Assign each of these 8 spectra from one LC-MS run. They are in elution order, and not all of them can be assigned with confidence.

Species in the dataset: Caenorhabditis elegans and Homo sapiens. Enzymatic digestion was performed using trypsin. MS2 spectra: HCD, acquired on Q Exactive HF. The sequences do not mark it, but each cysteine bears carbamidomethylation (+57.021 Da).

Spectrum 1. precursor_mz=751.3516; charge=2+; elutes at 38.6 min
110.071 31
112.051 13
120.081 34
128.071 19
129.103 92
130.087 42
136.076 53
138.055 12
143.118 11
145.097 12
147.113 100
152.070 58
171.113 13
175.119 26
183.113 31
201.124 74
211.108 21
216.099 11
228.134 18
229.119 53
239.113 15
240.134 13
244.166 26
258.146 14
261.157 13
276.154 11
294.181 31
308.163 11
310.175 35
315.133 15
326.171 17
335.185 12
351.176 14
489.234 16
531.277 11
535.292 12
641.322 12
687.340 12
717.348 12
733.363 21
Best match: no confident match
Measured neutral mass: 1500.689 Da

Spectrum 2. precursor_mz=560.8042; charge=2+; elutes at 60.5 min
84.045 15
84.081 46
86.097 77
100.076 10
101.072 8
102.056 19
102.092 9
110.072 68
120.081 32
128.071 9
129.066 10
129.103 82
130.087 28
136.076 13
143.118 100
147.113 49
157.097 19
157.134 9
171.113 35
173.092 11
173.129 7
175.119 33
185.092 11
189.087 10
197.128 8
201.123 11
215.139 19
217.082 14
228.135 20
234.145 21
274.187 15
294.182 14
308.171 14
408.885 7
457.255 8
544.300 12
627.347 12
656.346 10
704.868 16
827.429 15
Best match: no peptide assigned
Measured neutral mass: 1119.594 Da

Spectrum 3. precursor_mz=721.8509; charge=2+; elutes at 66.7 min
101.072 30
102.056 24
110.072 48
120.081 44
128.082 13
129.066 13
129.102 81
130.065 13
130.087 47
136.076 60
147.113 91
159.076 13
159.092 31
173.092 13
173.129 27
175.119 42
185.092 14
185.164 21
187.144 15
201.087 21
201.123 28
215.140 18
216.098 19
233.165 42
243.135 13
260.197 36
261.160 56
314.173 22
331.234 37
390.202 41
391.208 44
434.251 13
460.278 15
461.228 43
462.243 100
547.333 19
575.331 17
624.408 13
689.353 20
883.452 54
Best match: WSSAGAPPLQGEDK
Conf.: low, 55%
Not ruled out: none found
Measured neutral mass: 1441.687 Da
Assignments: 101.07: Q immonium | 102.06: E immonium | 129.10: y1-H2O | 130.09: y1-NH3 | 147.11: y1 | 159.09: W immonium | 689.35: y6 | 883.45: y8

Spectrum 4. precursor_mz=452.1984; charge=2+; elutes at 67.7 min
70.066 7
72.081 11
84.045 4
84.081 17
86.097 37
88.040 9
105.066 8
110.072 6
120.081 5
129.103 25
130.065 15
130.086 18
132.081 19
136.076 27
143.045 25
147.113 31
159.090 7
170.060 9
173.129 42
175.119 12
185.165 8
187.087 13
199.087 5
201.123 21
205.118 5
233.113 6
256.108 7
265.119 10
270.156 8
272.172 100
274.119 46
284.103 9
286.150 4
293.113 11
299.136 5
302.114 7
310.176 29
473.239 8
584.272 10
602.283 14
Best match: unidentified
Measured neutral mass: 902.382 Da

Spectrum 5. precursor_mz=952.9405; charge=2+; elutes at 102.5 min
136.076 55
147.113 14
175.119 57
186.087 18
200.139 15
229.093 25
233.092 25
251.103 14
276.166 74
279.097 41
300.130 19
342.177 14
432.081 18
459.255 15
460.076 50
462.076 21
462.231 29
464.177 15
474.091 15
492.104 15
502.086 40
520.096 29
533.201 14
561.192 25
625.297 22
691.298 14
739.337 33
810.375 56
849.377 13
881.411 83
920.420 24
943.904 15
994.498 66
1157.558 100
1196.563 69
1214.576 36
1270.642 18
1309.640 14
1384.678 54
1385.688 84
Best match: unassigned
Measured neutral mass: 1903.866 Da

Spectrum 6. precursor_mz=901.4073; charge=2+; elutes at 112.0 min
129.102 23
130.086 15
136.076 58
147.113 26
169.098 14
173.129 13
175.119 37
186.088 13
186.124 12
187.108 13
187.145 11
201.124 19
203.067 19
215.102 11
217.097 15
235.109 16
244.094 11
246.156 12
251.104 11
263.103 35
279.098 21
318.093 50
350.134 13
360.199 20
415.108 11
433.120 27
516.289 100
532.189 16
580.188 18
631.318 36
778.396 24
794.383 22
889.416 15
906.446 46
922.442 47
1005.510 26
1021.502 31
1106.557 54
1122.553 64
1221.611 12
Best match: unassigned
Measured neutral mass: 1800.800 Da

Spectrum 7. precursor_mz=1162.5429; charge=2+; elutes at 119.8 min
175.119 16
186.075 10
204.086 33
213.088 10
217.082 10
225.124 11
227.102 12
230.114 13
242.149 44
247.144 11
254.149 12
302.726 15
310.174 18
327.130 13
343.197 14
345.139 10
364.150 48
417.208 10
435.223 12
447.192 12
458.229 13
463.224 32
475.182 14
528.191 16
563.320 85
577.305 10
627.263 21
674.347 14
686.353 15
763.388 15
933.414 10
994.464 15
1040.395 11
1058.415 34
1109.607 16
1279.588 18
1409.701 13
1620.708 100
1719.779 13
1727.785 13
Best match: LQTDFVPEDGEVCAAEPGVYK
Conf.: high, 99%
Not ruled out: none found
PTMs: only the fixed ones | Precursor error: +1.5 ppm | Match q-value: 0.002 | Protein match: CRAL-TRIO domain-containing protein (ctg-2, Q22467) | Measured neutral mass: 2323.071 Da
Assignments: 217.08: internal TD | 225.12: b2-NH3 | 227.10: internal PE | 230.11: internal QT | 242.15: b2 | 247.14: internal FV | 254.15: internal PGV | 310.17: y2 | 327.13: internal QTD-H2O | 343.20: b3 | 345.14: internal QTD | 364.15: internal TDF | 417.21: internal PGVY | 458.23: b4 | 528.19: internal PEDGE | 563.32: y5 | 627.26: internal PEDGEV | 674.35: y6-H2O | 686.35: b6-H2O | 763.39: y7 | 994.46: y9 | 1279.59: y12 | 1620.71: y15 | 1719.78: y16

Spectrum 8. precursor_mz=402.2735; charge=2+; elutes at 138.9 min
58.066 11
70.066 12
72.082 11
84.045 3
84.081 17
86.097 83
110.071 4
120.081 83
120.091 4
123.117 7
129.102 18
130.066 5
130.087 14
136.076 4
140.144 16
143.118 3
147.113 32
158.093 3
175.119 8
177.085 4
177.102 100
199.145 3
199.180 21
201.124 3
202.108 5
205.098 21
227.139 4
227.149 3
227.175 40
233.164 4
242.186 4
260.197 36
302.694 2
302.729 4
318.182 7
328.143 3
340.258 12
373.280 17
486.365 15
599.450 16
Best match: no confident match
Measured neutral mass: 802.532 Da